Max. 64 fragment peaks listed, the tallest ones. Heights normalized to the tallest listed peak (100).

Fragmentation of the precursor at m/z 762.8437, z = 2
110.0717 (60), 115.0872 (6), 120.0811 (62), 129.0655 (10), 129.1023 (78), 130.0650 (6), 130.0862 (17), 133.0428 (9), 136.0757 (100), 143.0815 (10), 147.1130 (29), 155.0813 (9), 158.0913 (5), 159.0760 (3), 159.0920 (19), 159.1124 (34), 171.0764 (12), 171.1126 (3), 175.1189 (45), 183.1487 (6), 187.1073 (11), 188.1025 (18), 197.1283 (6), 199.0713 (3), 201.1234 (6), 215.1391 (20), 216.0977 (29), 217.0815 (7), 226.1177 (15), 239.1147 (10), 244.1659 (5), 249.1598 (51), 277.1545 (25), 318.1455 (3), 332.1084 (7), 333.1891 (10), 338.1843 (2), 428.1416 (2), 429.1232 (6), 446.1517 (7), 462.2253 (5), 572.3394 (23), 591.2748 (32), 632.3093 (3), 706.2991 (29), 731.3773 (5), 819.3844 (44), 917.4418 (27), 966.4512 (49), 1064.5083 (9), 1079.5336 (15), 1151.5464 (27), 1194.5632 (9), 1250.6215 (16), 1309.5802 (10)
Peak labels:
y1 +R	175.1189
y3 +SA	333.1891
y4 +E	462.2253
y5 +E	591.2748
y8 +FLD	966.4512
y9 +L	1079.5336
y10 +D	1194.5632
y11 +D	1309.5802
b2 +NT	216.0977
b4 +DD	446.1517
b6 +LF	706.2991
b7 +L	819.3844
y1-NH3	158.0913
b2-NH3	199.0713
b4-H2O	428.1416
b4-NH3	429.1232
a2	188.1025
int TDD	332.1084
Imm-F	120.0811
Call: NTDDLFLDEESAR
Chance of being right: 99%
Modified residues: none
Monoisotopic mass: 1523.6740 Da
Share of listed intensity explained: 36%
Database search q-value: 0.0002
Precursor neutral mass: 1523.673 Da
Residues whose order the peaks leave open: N1-T2, S11-A12

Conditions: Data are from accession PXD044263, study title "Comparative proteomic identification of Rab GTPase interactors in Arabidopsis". Species: Arabidopsis thaliana. Liquid-grown seedling roots treated with NAA; DTSSP crosslinking, microsome solubilisation in CHAPS, anti-GFP magnetic bead co-IP; short SDS-PAGE, in-gel trypsin digestion; C18 nanoLC 60 min gradient, Q Exactive HF, top-12 HCD. The protein sample was treated with trypsin for digestion.